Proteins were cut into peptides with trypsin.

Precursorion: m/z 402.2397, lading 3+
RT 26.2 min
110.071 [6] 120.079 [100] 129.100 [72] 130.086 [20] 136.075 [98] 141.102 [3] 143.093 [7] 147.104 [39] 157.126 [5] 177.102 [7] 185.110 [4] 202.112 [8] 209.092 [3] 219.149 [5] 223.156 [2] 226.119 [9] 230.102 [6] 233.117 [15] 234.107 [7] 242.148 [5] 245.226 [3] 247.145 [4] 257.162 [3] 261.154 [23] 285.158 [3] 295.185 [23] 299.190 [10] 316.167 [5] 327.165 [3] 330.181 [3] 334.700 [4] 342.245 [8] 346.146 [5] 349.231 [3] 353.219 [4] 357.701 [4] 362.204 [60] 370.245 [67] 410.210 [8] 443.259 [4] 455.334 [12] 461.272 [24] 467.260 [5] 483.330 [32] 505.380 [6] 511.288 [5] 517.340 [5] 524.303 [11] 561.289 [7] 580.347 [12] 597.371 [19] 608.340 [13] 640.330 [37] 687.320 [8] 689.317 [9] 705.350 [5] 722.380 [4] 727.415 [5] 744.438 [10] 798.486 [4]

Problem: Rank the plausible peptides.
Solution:
* KGIAINFVTNK (confident)

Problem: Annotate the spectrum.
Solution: 261.154 = y2 | 362.204 = y3 | 461.272 = y4 | 608.340 = y5 | 722.380 = y6 | 370.245 = b4 | 483.330 = b5 | 597.371 = b6 | 299.190 = b6^2 | 744.438 = b7 | 130.086 = y1-NH3 | 443.259 = y4-H2O | 705.350 = y6-NH3 | 141.102 = b3-H2O^2 | 353.219 = b4-NH3 | 580.347 = b6-NH3 | 727.415 = b7-NH3 | 455.334 = a5 | 219.149 = int(FV-CO) | 242.148 = int(GIA) | 247.145 = int(FV) | 120.079 = Imm-F

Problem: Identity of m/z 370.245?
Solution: Ion: b4. m/z: 370.245. Corresponds to the first 4 residues (KGIA), charge 1+.